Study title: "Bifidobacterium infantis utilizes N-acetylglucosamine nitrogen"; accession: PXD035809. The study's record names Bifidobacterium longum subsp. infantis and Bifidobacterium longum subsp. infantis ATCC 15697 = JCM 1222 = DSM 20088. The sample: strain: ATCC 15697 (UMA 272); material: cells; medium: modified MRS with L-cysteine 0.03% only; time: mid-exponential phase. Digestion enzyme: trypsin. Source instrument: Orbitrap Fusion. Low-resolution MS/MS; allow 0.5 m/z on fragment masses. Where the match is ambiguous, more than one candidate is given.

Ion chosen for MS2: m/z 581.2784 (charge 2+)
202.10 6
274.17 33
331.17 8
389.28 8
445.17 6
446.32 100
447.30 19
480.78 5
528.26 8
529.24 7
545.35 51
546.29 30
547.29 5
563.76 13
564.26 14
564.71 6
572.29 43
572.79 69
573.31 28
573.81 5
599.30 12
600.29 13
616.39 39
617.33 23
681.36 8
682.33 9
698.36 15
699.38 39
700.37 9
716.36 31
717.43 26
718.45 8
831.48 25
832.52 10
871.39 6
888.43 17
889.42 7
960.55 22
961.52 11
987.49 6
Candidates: {"SNENTAVGDVR": "secure, 99%"}
Modifications: none
Formula: C45H76N16O20
Calculated monoisotopic mass: 1160.5422 Da
Error: +0.1 ppm
Bonds covered: 9 of 10
From protein: Sugar (Glycoside-Pentoside-Hexuronide) transporter (Blon_2331, B7GNN3)
Protein positions: 2-12
Assigned peaks: {"y2 +VR": 274.17, "y3 +D": 389.28, "y4 +G": 446.32, "y5 +V": 545.35, "y6 +A": 616.39, "y7 +T": 717.43, "y8 +N": 831.48, "y9 +E": 960.55, "y9++": 480.78, "b2 +SN": 202.10, "b3 +E": 331.17, "b4 +N": 445.17, "b5 +T": 546.29, "b6 +A": 617.33, "b7 +V": 716.36, "b9 +GD": 888.43, "b10 +V": 987.49, "b6-H2O": 599.30, "b6-NH3": 600.29, "b7-H2O": 698.36, "b9-NH3": 871.39, "b7-NH3 or y7-H2O": 699.38, "parent-H2O++": 572.29, "y4 M+1": 447.30, "b5 M+1": 547.29, "y7 M+1": 718.45, "y8 M+1": 832.52, "b9 M+1": 889.42, "y9 M+1": 961.52}